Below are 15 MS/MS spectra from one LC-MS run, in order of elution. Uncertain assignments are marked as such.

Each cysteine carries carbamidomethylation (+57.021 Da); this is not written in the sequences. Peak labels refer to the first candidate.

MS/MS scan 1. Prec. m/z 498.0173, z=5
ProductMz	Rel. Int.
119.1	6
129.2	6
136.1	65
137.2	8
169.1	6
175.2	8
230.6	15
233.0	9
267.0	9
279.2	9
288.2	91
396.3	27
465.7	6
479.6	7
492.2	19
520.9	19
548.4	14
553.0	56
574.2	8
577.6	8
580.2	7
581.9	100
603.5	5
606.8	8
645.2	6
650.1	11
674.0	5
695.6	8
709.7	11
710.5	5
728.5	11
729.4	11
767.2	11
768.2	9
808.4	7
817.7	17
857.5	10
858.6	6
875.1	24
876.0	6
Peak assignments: none made
Putative IDs: unassigned
Observed mass: 2485.050 Da

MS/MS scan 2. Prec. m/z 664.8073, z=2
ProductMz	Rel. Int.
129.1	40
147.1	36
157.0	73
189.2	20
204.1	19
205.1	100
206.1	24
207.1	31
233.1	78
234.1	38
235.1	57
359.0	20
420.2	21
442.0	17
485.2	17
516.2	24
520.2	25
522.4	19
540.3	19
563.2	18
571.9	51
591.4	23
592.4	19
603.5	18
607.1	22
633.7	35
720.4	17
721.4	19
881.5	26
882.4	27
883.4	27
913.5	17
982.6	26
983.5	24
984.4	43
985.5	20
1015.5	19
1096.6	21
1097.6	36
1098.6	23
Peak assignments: none made
Putative IDs: none found
Observed mass: 1327.600 Da

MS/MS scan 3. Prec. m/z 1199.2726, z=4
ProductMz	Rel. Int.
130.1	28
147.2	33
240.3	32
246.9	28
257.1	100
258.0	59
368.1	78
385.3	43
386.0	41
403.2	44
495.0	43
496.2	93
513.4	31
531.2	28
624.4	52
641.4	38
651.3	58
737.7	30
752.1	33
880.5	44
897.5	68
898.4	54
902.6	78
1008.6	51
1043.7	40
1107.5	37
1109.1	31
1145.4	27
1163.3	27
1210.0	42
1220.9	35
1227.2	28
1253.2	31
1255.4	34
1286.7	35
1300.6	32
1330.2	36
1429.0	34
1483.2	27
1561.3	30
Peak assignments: none made
Putative IDs: no reliable match
Observed mass: 4793.061 Da

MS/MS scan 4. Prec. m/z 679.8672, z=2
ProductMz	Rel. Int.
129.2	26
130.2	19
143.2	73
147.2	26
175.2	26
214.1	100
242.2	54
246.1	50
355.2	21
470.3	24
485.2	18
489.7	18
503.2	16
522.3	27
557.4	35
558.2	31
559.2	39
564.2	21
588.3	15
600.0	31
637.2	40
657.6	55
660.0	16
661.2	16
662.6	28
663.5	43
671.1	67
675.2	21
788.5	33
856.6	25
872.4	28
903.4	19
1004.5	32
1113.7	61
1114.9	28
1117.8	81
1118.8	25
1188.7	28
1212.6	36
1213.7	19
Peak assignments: none made
Putative IDs: none found
Observed mass: 1357.720 Da

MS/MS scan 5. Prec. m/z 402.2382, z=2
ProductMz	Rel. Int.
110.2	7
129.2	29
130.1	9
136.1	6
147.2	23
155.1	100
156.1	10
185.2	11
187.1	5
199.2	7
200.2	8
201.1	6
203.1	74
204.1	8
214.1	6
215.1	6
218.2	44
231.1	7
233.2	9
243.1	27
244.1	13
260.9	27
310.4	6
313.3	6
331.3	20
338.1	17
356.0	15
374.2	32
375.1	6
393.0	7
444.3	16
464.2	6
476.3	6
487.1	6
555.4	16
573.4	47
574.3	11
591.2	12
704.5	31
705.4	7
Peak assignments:
147.2 → y1
218.2 → y2
331.3 → y3
444.3 → y4
573.4 → y5
704.5 → y6
231.1 → b2
129.2 → y1-H2O
200.2 → y2-H2O
313.3 → y3-H2O
555.4 → y5-H2O
203.1 → a2
574.3 → y5 isotope
705.4 → y6 isotope
Putative IDs:
  VMELIAK - confident
Modified residues: none
Observed mass: 802.462 Da

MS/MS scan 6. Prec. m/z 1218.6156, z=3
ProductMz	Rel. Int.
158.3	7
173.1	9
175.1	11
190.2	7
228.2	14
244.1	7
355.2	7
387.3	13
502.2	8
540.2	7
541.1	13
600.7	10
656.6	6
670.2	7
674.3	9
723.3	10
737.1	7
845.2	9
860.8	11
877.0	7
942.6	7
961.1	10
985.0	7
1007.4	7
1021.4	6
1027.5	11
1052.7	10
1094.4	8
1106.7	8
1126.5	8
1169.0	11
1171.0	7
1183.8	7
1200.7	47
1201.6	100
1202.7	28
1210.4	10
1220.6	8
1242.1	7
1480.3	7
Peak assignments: none made
Putative IDs: no peptide assigned
Observed mass: 3652.825 Da

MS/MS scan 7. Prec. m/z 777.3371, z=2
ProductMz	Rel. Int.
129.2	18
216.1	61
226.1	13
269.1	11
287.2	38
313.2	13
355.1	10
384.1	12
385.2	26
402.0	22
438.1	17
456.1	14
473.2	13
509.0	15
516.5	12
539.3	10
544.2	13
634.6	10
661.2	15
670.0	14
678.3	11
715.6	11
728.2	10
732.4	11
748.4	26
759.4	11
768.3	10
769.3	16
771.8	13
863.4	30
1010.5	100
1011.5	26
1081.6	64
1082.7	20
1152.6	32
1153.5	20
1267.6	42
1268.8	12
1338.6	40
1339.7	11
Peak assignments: none made
Putative IDs: unknown
Observed mass: 1552.660 Da

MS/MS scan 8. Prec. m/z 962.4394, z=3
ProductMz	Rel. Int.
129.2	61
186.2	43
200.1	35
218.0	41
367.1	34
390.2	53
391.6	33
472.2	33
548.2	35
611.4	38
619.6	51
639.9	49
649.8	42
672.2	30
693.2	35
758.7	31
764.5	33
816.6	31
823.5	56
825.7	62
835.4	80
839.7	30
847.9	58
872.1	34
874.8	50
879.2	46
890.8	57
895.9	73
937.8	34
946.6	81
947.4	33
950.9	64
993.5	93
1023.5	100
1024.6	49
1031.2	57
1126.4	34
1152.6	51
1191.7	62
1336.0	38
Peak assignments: none made
Putative IDs: no reliable match
Observed mass: 2884.296 Da

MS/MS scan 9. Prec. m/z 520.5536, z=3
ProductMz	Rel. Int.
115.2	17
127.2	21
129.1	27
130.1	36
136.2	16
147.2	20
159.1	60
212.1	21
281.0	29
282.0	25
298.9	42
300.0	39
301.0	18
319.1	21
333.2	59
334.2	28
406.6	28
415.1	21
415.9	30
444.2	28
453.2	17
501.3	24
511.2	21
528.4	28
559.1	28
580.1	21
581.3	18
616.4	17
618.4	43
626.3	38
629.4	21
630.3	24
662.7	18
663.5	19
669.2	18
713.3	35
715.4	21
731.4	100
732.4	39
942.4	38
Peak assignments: none made
Putative IDs: unassigned
Observed mass: 1558.639 Da

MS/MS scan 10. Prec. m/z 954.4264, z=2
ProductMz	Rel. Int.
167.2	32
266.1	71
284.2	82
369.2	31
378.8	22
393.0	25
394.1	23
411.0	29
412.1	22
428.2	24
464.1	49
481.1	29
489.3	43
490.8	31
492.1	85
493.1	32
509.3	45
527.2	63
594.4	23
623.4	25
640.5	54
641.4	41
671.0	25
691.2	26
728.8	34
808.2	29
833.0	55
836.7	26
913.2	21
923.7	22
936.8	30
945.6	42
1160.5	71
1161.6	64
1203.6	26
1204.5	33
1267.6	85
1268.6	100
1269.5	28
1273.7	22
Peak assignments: none made
Putative IDs: none found
Observed mass: 1906.838 Da

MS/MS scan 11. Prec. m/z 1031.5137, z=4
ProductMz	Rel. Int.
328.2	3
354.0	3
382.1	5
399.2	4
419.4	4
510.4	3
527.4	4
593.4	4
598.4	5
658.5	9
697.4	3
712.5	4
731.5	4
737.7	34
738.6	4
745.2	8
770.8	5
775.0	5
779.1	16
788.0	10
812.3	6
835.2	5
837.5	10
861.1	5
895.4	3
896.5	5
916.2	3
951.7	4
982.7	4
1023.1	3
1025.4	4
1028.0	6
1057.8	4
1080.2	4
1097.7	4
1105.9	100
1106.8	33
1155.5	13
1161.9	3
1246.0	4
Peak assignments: none made
Putative IDs: unassigned
Observed mass: 4122.026 Da

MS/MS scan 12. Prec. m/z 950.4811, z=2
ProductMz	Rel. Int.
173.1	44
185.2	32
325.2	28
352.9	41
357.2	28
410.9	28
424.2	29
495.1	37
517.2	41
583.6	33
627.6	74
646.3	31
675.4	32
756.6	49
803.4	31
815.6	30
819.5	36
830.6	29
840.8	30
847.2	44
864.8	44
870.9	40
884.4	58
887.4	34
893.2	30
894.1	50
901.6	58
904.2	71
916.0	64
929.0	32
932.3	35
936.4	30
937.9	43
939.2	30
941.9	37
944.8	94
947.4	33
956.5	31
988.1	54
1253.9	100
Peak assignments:
815.6 → y6
185.2 → b2
Putative IDs:
  AIEGGVSETPSGLNEQRR - tentative
  GATGHCAVKAVTAGGRDLTG picked at isotope +1 - doubtful
Observed mass: 1898.948 Da

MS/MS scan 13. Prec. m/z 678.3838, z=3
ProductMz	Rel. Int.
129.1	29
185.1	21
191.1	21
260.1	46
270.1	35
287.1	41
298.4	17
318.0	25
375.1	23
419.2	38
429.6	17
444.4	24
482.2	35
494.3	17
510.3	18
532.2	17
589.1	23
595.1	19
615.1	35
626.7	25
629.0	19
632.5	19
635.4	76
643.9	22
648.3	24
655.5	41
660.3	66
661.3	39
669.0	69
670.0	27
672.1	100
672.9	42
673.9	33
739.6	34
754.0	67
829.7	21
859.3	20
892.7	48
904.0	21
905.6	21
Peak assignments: none made
Putative IDs: no peptide assigned
Observed mass: 2032.130 Da

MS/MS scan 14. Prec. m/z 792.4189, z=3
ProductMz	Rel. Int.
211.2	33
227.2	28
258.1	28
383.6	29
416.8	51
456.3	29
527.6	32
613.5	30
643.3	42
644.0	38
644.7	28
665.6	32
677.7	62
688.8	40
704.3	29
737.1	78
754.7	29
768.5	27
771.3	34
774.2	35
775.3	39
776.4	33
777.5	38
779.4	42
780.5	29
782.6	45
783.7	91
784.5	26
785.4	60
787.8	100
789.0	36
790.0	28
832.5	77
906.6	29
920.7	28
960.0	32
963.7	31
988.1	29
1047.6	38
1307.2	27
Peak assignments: none made
Putative IDs: no confident match
Observed mass: 2374.235 Da

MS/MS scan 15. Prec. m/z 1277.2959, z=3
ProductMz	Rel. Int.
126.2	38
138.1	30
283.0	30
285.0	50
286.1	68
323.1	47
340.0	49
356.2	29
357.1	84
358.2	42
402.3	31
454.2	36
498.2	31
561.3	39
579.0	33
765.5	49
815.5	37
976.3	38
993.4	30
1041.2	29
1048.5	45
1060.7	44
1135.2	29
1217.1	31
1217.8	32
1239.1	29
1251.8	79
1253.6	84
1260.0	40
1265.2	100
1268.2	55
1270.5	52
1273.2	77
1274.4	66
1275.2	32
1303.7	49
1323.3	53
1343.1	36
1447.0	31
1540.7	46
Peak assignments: none made
Putative IDs: unknown
Observed mass: 3828.866 Da

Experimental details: The sample derives from Methylorubrum extorquens PA1. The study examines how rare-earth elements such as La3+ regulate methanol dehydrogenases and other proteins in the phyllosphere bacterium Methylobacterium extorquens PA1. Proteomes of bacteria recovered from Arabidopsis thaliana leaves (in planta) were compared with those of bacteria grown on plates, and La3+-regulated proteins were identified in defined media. Experimental condition: strain: PA1; material: bacterial cells; setting: in planta (Arabidopsis thaliana phyllosphere). Enzyme: trypsin. The instrument was Orbitrap Fusion, and the fragmentation method was HCD. MS2 resolution: low (0.5 m/z tolerance).